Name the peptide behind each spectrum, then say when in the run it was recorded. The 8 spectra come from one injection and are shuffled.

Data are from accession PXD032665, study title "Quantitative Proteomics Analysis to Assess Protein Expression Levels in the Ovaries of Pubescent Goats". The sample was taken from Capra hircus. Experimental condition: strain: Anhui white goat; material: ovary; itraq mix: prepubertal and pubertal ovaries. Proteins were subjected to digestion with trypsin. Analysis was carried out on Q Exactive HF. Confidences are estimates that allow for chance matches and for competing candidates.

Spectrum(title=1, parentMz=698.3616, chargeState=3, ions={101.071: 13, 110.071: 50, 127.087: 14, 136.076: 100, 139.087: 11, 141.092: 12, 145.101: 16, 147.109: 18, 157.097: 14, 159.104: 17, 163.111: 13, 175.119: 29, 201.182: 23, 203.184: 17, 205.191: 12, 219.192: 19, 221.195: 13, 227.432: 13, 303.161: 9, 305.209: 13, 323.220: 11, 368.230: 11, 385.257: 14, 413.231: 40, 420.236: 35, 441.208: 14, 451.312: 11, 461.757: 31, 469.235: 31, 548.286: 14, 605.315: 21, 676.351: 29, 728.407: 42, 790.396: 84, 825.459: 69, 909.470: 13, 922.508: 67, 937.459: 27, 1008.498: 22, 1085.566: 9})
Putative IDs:
1) (itraq8)-N(deam)QGANFAYPPGGTQPIR [99%]
Marked peaks: 175.119 y1, 385.257 y3, 728.407 y7, 825.459 y8, 413.231 y8++, 922.508 y9, 461.757 y9++, 1085.566 y10, 420.236 b1, 605.315 b3, 676.351 b4, 790.396 b5, 937.459 b6, 1008.498 b7, 368.230 y3-NH3, 909.470 a6, 441.208 PGGTQ internal, 101.071 imm Q, 136.076 imm Y, 305.209 intact tag
tR = 37.5 min

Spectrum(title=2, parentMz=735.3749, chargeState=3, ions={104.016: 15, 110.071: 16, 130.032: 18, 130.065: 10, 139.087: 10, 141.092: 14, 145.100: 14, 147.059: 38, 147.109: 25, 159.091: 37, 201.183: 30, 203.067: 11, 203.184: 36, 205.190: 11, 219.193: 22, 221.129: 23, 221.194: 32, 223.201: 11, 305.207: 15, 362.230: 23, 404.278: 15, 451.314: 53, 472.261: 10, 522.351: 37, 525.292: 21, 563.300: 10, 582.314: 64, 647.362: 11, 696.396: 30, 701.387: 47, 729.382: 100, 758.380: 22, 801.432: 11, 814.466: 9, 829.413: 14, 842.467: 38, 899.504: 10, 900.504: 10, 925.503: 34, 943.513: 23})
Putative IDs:
1) (itraq8)-GYGFITFSDSEC(pam)AK(itraq8) [90%]
Marked peaks: 451.314 y1, 522.351 y2, 696.396 y3, 362.230 b1, 525.292 b2, 582.314 b3, 729.382 b4, 842.467 b5, 943.513 b6, 925.503 b6-H2O, 701.387 a4, 814.466 a5
tR = 46.7 min

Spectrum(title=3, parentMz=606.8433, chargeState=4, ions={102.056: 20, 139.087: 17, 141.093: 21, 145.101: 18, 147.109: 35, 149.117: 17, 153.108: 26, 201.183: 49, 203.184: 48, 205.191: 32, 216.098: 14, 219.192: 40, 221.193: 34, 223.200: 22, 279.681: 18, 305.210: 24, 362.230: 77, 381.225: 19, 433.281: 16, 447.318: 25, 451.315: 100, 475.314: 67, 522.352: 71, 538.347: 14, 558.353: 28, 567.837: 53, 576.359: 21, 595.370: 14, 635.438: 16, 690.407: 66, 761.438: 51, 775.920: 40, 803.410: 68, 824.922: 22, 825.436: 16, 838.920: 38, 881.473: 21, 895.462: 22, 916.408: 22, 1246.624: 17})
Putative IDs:
1) (itraq8)-GITNALSEEDRDALLAK(itraq8) [99%]
Marked peaks: 451.315 y1, 522.352 y2, 635.438 y3, 775.920 y11++, 362.230 b1, 475.314 b2, 576.359 b3, 690.407 b4, 761.438 b5, 803.410 b12++, 838.920 b13++, 895.462 b14++, 558.353 b3-H2O, 447.318 a2, 216.098 TN internal, 102.056 imm E, 305.210 intact tag
tR = 42.9 min

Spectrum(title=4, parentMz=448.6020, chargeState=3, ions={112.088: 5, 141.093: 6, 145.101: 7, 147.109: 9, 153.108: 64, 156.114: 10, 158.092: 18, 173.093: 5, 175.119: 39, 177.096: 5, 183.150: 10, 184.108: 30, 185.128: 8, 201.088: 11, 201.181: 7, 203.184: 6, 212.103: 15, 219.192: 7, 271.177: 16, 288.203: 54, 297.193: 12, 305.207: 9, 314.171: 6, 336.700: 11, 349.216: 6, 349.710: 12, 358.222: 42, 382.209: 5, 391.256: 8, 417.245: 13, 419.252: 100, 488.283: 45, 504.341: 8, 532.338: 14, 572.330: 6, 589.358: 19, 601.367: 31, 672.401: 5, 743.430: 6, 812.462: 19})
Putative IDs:
1) (itraq8)-NLGT(-h2o)ALAELR [90%]
Marked peaks: 175.119 y1, 288.203 y2, 417.245 y3, 488.283 y4, 601.367 y5, 336.700 y6++, 812.462 y8, 419.252 b1, 532.338 b2, 589.358 b3, 672.401 b4, 743.430 b5, 158.092 y1-NH3, 271.177 y2-NH3, 572.330 b3-NH3, 391.256 a1, 504.341 a2, 173.093 AE-CO internal, 185.128 AL internal, 201.088 AE internal, 212.103 GT(-h2o)A internal, 314.171 LAE internal, 112.088 imm R-NH3
tR = 46.4 min

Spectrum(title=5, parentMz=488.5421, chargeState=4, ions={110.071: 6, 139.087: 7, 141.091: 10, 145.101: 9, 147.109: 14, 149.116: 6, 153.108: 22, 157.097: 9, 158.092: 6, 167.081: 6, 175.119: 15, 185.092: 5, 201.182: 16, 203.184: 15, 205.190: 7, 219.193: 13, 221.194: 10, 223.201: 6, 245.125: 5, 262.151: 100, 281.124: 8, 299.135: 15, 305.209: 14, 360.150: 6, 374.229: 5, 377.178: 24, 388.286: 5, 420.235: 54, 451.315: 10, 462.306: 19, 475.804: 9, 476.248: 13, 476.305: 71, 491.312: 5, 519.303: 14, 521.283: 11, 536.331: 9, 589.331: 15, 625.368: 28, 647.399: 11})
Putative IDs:
1) (itraq8)-DVK(itraq8)PSNILVN(deam)SR [99%]
Marked peaks: 175.119 y1, 262.151 y2, 377.178 y3, 476.248 y4, 589.331 y5, 420.235 b1, 519.303 b2, 476.305 b3++, 625.368 b6++, 158.092 y1-NH3, 245.125 y2-NH3, 360.150 y3-NH3, 491.312 a2, 157.097 PS-CO internal, 167.081 PS-H2O internal, 185.092 PS internal, 281.124 PSN-H2O internal, 299.135 PSN internal
tR = 34.2 min

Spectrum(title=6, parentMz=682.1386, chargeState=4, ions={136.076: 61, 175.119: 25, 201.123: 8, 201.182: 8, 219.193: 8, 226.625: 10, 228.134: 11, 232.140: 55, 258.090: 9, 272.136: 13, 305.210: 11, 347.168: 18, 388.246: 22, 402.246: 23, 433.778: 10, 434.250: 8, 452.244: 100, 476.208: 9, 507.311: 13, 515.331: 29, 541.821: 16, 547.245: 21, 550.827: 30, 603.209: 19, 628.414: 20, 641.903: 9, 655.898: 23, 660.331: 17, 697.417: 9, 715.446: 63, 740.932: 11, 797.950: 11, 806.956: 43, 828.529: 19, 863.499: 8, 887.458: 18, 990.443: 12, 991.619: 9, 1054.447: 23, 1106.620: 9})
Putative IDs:
1) (itraq8)-EK(itraq8)FSPLTSNLINLLAEN(deam)GR [99%]
Marked peaks: 175.119 y1, 232.140 y2, 347.168 y3, 476.208 y4, 547.245 y5, 660.331 y6, 887.458 y8, 434.250 b1, 433.778 b2++, 507.311 b3++, 550.827 b4++, 655.898 b6++, 806.956 b9++, 863.499 b10++, 541.821 b4-H2O++, 697.417 b7-H2O++, 740.932 b8-H2O++, 797.950 b9-H2O++, 228.134 NL internal, 305.210 intact tag
tR = 56.9 min

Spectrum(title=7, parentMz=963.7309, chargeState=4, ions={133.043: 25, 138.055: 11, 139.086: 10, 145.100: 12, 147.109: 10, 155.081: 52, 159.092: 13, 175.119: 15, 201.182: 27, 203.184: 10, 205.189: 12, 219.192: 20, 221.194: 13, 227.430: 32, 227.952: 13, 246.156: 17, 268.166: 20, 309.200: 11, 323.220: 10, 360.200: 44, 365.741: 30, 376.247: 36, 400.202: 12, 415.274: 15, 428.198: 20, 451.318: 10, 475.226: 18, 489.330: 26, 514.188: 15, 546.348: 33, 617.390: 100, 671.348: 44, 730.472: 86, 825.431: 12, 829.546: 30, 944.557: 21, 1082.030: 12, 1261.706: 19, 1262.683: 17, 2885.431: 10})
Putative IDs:
1) (itraq8)-ALGALVDSC(cam)APGLC(cam)PDWDSWDASK(itraq8)PVN(deam)NAR [90%]
2) (itraq8)-ALGALVDSC(cam)APGLC(cam)PDWDSWDASK(itraq8)PVNN(deam)AR [10%]
Marked peaks, taking the likeliest candidate: 175.119 y1, 246.156 y2, 360.200 y3, 475.226 y4, 671.348 y6, 1261.706 y9, 825.431 y12++, 1082.030 y16++, 376.247 b1, 489.330 b2, 546.348 b3, 617.390 b4, 730.472 b5, 829.546 b6, 944.557 b7, 1262.683 b10, 155.081 PG internal, 268.166 PGL internal, 428.198 PGLC(cam) internal, 133.043 imm C(cam), 159.092 imm W
tR = 55.6 min

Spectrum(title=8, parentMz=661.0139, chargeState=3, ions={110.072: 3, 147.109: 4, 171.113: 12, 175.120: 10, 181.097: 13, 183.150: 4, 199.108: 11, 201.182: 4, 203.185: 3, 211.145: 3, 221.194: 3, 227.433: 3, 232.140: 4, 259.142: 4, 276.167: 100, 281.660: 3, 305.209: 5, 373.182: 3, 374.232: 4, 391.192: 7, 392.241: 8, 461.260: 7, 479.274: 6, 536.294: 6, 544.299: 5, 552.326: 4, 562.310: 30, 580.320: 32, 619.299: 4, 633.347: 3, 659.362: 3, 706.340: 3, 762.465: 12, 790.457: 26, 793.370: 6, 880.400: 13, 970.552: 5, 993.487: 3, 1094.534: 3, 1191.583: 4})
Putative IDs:
1) (itraq8)-SSTPLPTISSSVEN(deam)TR [99%]
Marked peaks: 175.120 y1, 276.167 y2, 391.192 y3, 619.299 y5, 706.340 y6, 793.370 y7, 880.400 y8, 993.487 y9, 1094.534 y10, 1191.583 y11, 392.241 b1, 479.274 b2, 580.320 b3, 790.457 b5, 259.142 y2-NH3, 373.182 y3-H2O, 461.260 b2-H2O, 562.310 b3-H2O, 659.362 b4-H2O, 970.552 b7-H2O, 552.326 a3, 762.465 a5, 171.113 TP-CO internal, 181.097 TP-H2O internal, 183.150 PL-CO internal, 199.108 TP internal, 211.145 PL internal
tR = 38.7 min